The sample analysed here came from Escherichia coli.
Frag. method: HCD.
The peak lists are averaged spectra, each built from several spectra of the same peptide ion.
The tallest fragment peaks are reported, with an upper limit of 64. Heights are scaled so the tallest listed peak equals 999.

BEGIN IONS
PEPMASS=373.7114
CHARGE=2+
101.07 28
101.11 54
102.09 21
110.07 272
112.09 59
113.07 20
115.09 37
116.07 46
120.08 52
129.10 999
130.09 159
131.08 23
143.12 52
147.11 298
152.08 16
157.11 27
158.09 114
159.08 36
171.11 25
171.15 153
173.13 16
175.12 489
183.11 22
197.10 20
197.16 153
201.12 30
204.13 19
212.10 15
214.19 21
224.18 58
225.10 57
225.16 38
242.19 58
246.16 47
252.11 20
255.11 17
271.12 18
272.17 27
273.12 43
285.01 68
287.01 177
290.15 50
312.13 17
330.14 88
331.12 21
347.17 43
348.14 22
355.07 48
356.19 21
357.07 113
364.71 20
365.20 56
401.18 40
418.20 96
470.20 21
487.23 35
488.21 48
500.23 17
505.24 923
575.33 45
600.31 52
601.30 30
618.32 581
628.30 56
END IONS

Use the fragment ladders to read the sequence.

Neutral mass 745.408 Da (precursor m/z 373.7114, 2+).

We read the y series from the C-terminus, starting from water plus a proton (19.018):
y1 175.12: +156.10 = R
y2 290.15: +115.03 = D
y3 347.17: +57.02 = G
y4 418.20: +71.03 = A
y5 505.24: +87.04 = S
y6 618.32: +113.08 = L/I
The last y ion falls 128.10 short of MH+, which corresponds to K

Peptide match KLSAGDR; calc. mass 745.408 Da. Note that the steps do not separate L from I.

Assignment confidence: confident, 99%
Matched peaks: a1 (101.11) | Imm-R-NH3 (112.09) | int SA-CO (131.08) | y1-H2O (157.11) | y1-NH3 (158.09) | int SA (159.08) | int LS-CO (173.13) | y1 (175.12) | int LS-H2O (183.11) | int LS (201.12) | a2 (214.19) | b2-H2O (224.18) | b2-NH3 (225.16) | b2 (242.19) | y2-NH3 (273.12) | y2 (290.15) | y3-NH3 (330.14) | int SAGD (331.12) | y3 (347.17) | prec-H2O²⁺ (364.71) | prec-NH3²⁺ (365.20) | y4-NH3 (401.18) | y4 (418.20) | y5-H2O (487.23) | y5-NH3 (488.21) | y5 (505.24) | y6-H2O (600.31) | y6 (618.32)